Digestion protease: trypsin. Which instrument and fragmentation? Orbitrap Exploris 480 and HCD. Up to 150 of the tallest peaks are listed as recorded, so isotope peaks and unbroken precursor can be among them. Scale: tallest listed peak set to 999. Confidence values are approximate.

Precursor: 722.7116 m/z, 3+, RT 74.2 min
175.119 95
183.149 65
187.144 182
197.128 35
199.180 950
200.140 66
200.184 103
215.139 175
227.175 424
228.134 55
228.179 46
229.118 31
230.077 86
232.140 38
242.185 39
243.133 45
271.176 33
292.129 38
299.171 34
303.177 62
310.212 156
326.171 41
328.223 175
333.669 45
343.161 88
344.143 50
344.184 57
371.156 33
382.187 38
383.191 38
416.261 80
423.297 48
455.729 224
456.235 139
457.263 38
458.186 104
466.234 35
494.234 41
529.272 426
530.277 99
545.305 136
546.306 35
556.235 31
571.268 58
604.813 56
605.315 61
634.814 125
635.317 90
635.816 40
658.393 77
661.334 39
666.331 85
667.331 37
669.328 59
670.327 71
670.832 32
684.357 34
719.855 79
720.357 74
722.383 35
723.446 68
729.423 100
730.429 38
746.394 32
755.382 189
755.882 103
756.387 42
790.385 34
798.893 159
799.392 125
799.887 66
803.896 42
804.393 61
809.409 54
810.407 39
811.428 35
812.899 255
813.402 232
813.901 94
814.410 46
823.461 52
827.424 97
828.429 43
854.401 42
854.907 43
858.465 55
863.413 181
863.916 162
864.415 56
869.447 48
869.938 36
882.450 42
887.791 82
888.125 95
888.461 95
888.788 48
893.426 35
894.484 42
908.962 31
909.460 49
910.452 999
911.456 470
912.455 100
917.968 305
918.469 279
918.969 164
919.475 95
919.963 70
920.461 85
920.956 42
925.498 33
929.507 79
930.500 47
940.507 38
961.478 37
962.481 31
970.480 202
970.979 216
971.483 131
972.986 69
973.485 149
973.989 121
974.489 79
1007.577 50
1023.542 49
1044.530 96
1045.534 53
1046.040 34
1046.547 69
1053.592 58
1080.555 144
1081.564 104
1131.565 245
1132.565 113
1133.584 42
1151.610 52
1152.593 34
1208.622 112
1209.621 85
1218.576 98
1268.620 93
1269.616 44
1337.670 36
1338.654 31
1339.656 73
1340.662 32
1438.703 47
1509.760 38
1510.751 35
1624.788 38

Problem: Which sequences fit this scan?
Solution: LITLESATEGAGIPFHPGAER - confident

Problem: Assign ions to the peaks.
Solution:
175.119  y1
529.272  y5
666.331  y6
333.669  y6++
910.452  y8
455.729  y8++
1023.542  y9
1080.555  y10
1151.610  y11
1208.622  y12
604.813  y12++
1337.670  y13
669.328  y13++
1438.703  y14
719.855  y14++
1509.760  y15
755.382  y15++
798.893  y16++
863.413  y17++
970.480  y19++
227.175  b2
328.223  b3
893.426  y8-NH3
1133.584  y11-H2O
790.385  y16-NH3++
854.401  y17-H2O++
961.478  y19-H2O++
310.212  b3-H2O
423.297  b4-H2O
940.507  b9-H2O
199.180  a2
187.144  int(IT-CO)
197.128  int(IT-H2O)
215.139  int(IT)
243.133  int(LE)
299.171  int(GAGI)
326.171  int(TLE-H2O)
344.184  int(TLE)
382.187  int(PFH)
457.263  int(ITLE)
200.184  a2 isotope
228.179  b2 isotope
456.235  y8++ isotope
530.277  y5 isotope
605.315  y12++ isotope
667.331  y6 isotope
720.357  y14++ isotope
755.882  y15++ isotope
756.387  y15++ 2nd isotope
799.392  y16++ isotope
799.887  y16++ 2nd isotope
854.907  y17-H2O++ isotope
863.916  y17++ isotope
864.415  y17++ 2nd isotope
911.456  y8 isotope
912.455  y8 2nd isotope
970.979  y19++ isotope
971.483  y19++ 2nd isotope
1081.564  y10 isotope
1209.621  y12 isotope
1510.751  y15 isotope

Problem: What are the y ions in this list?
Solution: y1, y5, y6, y8, y9, y10, y11, y12, y13, y14, y15, y16, y17 and y19.